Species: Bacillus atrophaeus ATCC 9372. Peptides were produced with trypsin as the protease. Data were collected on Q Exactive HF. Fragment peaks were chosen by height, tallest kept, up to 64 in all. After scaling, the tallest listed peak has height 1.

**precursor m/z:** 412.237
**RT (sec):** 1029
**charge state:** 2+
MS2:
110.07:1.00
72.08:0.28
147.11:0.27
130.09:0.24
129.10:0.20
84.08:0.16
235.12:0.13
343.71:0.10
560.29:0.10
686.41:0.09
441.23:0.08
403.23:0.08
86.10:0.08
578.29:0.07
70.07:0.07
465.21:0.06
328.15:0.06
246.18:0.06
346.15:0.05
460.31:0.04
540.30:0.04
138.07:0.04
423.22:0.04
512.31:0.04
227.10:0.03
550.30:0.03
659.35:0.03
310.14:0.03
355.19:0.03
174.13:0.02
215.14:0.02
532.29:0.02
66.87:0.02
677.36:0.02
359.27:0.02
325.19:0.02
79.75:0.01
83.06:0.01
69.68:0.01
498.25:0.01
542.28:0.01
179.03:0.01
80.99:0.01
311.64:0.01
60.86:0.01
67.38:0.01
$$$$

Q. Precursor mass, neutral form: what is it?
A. 822.459 Da, obtained as 2 × (m/z − 1.00728).

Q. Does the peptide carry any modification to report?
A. The answer is no.

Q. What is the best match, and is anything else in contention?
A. HPELSIK
Estimated probability: 0.95

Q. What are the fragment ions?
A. 147.11 = y1 | 460.31 = y4 | 686.41 = y6 | 343.71 = y6^2 | 235.12 = b2 | 677.36 = b6 | 129.10 = y1-18 | 130.09 = y1-17 | 346.15 = b3-18 | 659.35 = b6-18 | 403.23 = parent-18^2 | 227.10 = internal PE | 540.30 = internal PELSI | 70.07 = immonium P | 84.08 = immonium K-17 | 86.10 = immonium L/I | 110.07 = immonium H

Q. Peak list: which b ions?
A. b2 and b6.